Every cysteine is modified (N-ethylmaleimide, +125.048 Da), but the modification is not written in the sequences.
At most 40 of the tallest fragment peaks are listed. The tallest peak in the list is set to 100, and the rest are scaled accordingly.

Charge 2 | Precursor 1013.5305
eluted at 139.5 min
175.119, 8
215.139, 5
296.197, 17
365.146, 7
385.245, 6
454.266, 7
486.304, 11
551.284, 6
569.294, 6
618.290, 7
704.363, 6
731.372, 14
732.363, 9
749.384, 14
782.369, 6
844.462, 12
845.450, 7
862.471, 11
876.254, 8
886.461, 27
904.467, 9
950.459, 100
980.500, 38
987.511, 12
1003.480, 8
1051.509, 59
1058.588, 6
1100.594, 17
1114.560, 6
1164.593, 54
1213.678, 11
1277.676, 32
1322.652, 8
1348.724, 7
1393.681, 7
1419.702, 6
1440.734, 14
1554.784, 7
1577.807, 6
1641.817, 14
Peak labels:
mz,ion
782.369,y8
950.459,y10
1051.509,y11
1164.593,y12
1277.676,y13
1440.734,y14
1554.784,y15
1641.817,y16
215.139,b2
385.245,b4
749.384,b7
862.471,b8
886.461,y10-CH4SO
987.511,y11-CH4SO
1100.594,y12-CH4SO
1213.678,y13-CH4SO
296.197,b3-H2O
454.266,b5-H2O
569.294,b6-NH3
731.372,b7-H2O
732.363,b7-NH3
844.462,b8-H2O
1058.588,b10-H2O
365.146,SNY internal
Likeliest peptide: LTVASNYILTPAGM(+15.99)ATSTAK
Certainty: 0.90
Chemical formula: C88H148N22O30S
Monoisotopic mass: 2025.0452 Da
Mass error: +0.6 ppm
Intensity explained: 76%
Precursor neutral mass: 2025.046 Da
Order not fixed by the main ion series: L1-T2, V3-A4, P11-A12, G13-K20

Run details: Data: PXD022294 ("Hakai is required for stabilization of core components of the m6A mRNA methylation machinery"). The sample comes from Drosophila melanogaster. Sample details: strain: S2R+; material: cells; genotype: control knockdown (lacZ dsRNA). The digesting enzyme was trypsin. For these measurements the instrument was Q Exactive Plus and fragmentation was done by HCD.